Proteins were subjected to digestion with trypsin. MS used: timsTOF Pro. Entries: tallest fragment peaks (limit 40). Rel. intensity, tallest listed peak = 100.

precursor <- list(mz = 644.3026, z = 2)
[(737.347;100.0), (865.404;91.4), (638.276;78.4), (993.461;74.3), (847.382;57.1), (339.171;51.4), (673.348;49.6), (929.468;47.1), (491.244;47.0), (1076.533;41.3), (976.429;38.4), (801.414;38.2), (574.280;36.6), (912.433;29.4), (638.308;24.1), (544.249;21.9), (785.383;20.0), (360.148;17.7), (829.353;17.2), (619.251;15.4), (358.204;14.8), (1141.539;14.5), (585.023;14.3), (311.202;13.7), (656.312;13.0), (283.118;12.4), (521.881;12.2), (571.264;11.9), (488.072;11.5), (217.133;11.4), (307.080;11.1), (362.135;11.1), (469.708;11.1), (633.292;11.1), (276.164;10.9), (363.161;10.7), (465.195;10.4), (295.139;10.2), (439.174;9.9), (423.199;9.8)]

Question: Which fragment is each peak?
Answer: y4 491.244, y5 +M(ox) 638.276, y6 +V 737.347, y7 +Q 865.404, y8 +Q 993.461, b2 +FF 295.139, b3 +Q 423.199, y3-H2O 358.204, y5-CH4SO 574.280, y6-CH4SO 673.348, y7-H2O 847.382, y8-CH4SO 929.468, y8-NH3 976.429, y9-CH4SO 1076.533, b5-NH3 633.292, internal-VM(ox)D 362.135

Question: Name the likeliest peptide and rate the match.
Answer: FFQQVM(ox)DQTK - almost certain